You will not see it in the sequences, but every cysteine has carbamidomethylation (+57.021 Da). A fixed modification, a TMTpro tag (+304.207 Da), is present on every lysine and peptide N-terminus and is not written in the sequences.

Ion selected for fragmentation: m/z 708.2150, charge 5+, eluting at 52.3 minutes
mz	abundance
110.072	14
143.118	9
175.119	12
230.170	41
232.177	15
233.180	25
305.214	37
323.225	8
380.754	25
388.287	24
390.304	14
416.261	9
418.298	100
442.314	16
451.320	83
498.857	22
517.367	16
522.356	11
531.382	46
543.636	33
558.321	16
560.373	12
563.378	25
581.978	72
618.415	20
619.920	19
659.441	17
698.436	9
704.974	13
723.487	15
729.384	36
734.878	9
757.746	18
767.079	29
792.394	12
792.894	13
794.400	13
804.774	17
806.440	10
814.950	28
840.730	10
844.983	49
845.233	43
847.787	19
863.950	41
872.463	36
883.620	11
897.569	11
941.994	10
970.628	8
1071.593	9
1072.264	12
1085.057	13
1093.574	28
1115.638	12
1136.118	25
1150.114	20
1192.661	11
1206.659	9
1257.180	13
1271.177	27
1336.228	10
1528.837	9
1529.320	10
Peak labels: {"451.320": "y1 +K", "883.620": "y2 +K", "442.314": "y2^2", "498.857": "y3^2 +I", "563.378": "y4^2 +E", "619.920": "y5^2 +L", "704.974": "y7^2 +GL", "897.569": "y12^2", "418.298": "b1 +I", "517.367": "b2 +V", "380.754": "b4^2 +SR", "1115.638": "b7 +PEE", "558.321": "b7^2", "814.950": "b11^2", "543.636": "b11^3", "872.463": "b12^2 +D", "581.978": "b12^3", "1093.574": "b18^2", "729.384": "b18^3", "1150.114": "b19^2 +L", "767.079": "b19^3", "1206.659": "b20^2 +L", "804.774": "b20^3", "1271.177": "b21^2 +E", "847.787": "b21^3", "806.440": "b11-17^2", "863.950": "b12-17^2", "941.994": "b14-17^2", "1085.057": "b18-17^2", "390.304": "a1", "305.214": "cleaved tag"}
Possible identities:
1. IVSRPEELREDDVGTGAGLLEIKK, high, 99%
Formula: C137[13C]21H269N35[15N]6O48
Precursor error: -0.3 ppm
Matched intensity: 60%
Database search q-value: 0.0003
From protein: T-complex protein 1 subunit gamma (CCT3, P49368)
Protein's organism: Homo sapiens
Observed mass: 3536.039 Da

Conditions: This sample is of Homo sapiens origin. PC3 cells treated with gemfibrozil or DMSO, heat-challenged at several temperatures, soluble proteins digested, TMT16 labelled and pooled per temperature, fractionated offline, analysed on a Q Exactive. enzyme=trypsin. Mass spectrometer: Q Exactive. Fragmentation method: HCD.